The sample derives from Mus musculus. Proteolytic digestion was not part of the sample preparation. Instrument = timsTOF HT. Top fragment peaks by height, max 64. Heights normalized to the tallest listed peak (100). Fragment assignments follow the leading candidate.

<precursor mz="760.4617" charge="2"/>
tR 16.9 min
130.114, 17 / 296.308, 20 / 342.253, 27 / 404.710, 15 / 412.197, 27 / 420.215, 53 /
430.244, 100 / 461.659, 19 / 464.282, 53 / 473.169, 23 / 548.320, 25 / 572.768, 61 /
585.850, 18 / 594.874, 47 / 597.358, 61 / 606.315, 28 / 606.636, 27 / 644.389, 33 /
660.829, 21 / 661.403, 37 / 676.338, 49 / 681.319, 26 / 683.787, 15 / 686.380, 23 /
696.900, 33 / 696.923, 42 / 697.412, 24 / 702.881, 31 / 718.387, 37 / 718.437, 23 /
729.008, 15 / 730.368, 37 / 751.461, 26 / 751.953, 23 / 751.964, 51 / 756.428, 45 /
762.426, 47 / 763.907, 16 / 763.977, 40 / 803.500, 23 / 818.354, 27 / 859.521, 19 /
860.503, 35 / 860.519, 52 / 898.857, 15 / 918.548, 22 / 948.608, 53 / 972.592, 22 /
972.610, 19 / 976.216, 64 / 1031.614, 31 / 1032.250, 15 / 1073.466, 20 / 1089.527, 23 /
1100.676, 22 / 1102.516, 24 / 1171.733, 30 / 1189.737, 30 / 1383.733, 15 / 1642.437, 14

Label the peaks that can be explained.
b(6) = 661.403, b(6)-NH3 = 644.389, b(10) = 1031.614, y(10) = 1171.733, precursor-H2O++ = 751.461, b(5) = 548.320, b(7) = 718.437, precursor-NH3++ = 751.953, b(9) = 918.548, y(8) = 972.592, y(9) = 1100.676, y(7) = 859.521, b(11)-NH3++ = 585.850

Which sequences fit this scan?
KYGAKLGTVIRKW
Confidence: confident

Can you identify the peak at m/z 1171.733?
Identity of m/z 1171.733: y(10) - the last 10 residues (AKLGTVIRKW), charge 1+.

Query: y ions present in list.
y7, y8, y9 and y10.

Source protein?
Pancreatic alpha-amylase 2a5 (Amy2a5, P00688), residues 269 to 281; number of other genes with the same peptide: 2.